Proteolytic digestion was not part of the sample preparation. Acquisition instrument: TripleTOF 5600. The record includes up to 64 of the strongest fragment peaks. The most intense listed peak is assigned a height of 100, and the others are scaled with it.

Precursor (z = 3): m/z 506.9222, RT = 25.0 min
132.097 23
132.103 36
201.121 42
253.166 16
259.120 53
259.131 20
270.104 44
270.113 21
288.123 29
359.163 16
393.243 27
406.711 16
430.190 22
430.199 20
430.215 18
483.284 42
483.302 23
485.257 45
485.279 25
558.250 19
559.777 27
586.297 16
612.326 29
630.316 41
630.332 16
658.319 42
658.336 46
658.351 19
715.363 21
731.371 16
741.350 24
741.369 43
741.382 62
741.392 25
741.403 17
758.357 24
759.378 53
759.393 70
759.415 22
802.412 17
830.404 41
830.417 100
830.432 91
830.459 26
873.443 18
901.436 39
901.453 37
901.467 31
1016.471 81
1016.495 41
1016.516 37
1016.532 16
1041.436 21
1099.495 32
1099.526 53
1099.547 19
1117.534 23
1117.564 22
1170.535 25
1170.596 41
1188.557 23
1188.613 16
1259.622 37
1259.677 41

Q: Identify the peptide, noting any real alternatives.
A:
* DLRSWTAADTAAQI, 99%

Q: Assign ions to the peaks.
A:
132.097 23 n/a
132.103 36 y1
201.121 42 a2
253.166 16 n/a
259.120 53 n/a
259.131 20 n/a
270.104 44 n/a
270.113 21 int ADT-H2O
288.123 29 int ADT
359.163 16 int TAAD
393.243 27 n/a
406.711 16 b7-H2O++
430.190 22 n/a
430.199 20 n/a
430.215 18 int RSW
483.284 42 n/a
483.302 23 n/a
485.257 45 n/a
485.279 25 y5-H2O
558.250 19 n/a
559.777 27 n/a
586.297 16 n/a
612.326 29 n/a
630.316 41 b12++
630.332 16 a5
658.319 42 n/a
658.336 46 b5
658.351 19 n/a
715.363 21 n/a
731.371 16 n/a
741.350 24 n/a
741.369 43 b6-H2O
741.382 62 n/a
741.392 25 n/a
741.403 17 n/a
758.357 24 n/a
759.378 53 b6
759.393 70 n/a
759.415 22 n/a
802.412 17 n/a
830.404 41 n/a
830.417 100 b7
830.432 91 n/a
830.459 26 n/a
873.443 18 n/a
901.436 39 n/a
901.453 37 b8
901.467 31 n/a
1016.471 81 b9
1016.495 41 n/a
1016.516 37 n/a
1016.532 16 n/a
1041.436 21 n/a
1099.495 32 n/a
1099.526 53 b10-H2O
1099.547 19 n/a
1117.534 23 b10
1117.564 22 n/a
1170.535 25 b11-H2O
1170.596 41 n/a
1188.557 23 b11
1188.613 16 n/a
1259.622 37 b12
1259.677 41 n/a